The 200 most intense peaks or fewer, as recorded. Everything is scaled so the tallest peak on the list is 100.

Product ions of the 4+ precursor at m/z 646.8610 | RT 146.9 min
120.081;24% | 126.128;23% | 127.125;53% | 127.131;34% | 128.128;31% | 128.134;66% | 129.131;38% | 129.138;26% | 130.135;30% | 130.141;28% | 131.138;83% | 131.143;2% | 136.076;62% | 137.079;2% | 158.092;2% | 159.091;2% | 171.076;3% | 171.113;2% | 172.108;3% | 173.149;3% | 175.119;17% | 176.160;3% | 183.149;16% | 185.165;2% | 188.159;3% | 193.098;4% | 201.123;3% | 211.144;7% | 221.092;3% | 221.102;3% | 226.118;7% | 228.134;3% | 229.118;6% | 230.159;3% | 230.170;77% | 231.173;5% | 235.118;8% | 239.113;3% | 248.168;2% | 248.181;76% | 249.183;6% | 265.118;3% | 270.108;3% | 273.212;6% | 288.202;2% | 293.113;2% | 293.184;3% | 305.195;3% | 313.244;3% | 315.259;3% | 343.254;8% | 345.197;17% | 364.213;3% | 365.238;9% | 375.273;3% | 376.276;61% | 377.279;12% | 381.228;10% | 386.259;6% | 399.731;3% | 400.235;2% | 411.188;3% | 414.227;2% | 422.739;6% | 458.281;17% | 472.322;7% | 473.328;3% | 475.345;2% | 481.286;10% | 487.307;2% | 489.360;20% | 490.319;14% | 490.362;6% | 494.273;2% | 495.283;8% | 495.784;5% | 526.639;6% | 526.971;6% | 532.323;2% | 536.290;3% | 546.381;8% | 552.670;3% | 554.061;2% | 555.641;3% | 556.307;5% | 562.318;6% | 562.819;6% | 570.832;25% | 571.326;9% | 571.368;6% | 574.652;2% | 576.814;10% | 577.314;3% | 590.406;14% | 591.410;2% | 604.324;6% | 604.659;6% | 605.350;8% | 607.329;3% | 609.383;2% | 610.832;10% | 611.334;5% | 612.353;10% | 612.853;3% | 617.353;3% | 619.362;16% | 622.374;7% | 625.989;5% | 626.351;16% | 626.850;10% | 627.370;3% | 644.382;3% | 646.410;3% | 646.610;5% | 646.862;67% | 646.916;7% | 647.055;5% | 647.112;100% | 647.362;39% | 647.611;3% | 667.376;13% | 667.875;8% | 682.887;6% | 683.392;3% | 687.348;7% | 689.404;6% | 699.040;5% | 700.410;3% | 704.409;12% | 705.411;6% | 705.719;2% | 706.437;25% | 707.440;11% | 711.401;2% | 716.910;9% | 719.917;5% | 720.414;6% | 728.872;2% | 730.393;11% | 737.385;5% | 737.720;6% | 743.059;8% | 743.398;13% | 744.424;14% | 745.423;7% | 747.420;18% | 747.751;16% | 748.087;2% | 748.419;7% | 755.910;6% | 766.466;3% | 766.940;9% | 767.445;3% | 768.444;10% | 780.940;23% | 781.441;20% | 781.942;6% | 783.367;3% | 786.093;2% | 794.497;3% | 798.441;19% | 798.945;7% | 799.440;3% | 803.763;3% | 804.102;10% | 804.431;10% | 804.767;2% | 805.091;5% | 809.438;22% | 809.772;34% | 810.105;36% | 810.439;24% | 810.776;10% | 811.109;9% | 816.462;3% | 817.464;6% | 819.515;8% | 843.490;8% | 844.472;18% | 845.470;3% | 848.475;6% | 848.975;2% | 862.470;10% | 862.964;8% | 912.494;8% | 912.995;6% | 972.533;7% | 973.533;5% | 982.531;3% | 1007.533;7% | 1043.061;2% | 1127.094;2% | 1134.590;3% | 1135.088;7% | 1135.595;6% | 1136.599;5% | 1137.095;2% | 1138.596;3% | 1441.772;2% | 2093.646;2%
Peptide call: (tmt)-DLFRVEYVIGRYPQENK(tmt)
Posterior probability: 99%
Mass error: -2.6 ppm; Explained intensity: 61%; Bonds covered: 15 of 16; Organism: Homo sapiens; Measured neutral mass: 2583.415 Da
Fragment ions: 120.081 imm. F | 126.128 reporter | 127.125 reporter | 127.131 reporter | 128.128 reporter | 128.134 reporter | 129.131 reporter | 129.138 reporter | 130.135 reporter | 130.141 reporter | 131.138 reporter | 131.143 reporter | 136.076 imm. Y | 137.079 imm. Y 13C | 171.113 IG internal | 201.123 VE-CO internal | 226.118 PQ internal | 229.118 VE internal | 230.170 intact tag | 231.173 intact tag 13C | 265.118 EY-CO internal | 293.113 EY internal | 345.197 b1 | 376.276 y1 | 377.279 y1 13C | 381.228 b4 2+ | 414.227 y5-NH3 2+ | 422.739 y5 2+ | 458.281 b2 | 490.319 y2 | 495.283 b6 2+ | 495.784 b6 2+ 13C | 526.639 b11 3+ | 526.971 b11 3+ 13C | 576.814 b7 2+ | 577.314 b7 2+ 13C | 605.350 b3 | 610.832 y8 2+ | 611.334 y8 2+ 13C | 619.362 y3 | 626.351 b8 2+ | 626.850 b8 2+ 13C | 646.862 parent 4+ | 647.112 parent 4+ 13C | 647.362 parent 4+ 13C2 | 647.611 parent 4+ 13C3 | 667.376 y9 2+ | 667.875 y9 2+ 13C | 682.887 b9 2+ | 683.392 b9 2+ 13C | 699.040 b15 3+ | 711.401 b10 2+ | 716.910 y10 2+ | 730.393 y4-NH3 | 744.424 b4-NH3 | 745.423 b4-NH3 13C | 747.420 y4 | 748.419 y4 13C | 780.940 b11-NH3 2+ | 781.441 b11-NH3 2+ 13C | 781.942 b11-NH3 2+ 13C2 | 798.441 y11 2+ | 798.945 y11 2+ 13C | 799.440 y11 2+ 13C2 | 843.490 b5-NH3 | 844.472 y5 | 845.470 y5 13C | 862.470 b12-NH3 2+ | 862.964 b12-NH3 2+ 13C | 912.494 y13 2+ | 912.995 y13 2+ 13C | 972.533 b6-NH3 | 973.533 b6-NH3 13C | 1007.533 y6

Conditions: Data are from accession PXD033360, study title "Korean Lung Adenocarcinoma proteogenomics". The sample was sourced from Homo sapiens. The sample: material: lung tissue; clinical group: never-smoker lung adenocarcinoma without EGFR or ALK alteration; extract: tryptic peptides, high-pH reversed-phase fraction, global proteome; fraction: 3. The digest was prepared with trypsin. How were the spectra acquired? On Q Exactive, using HCD.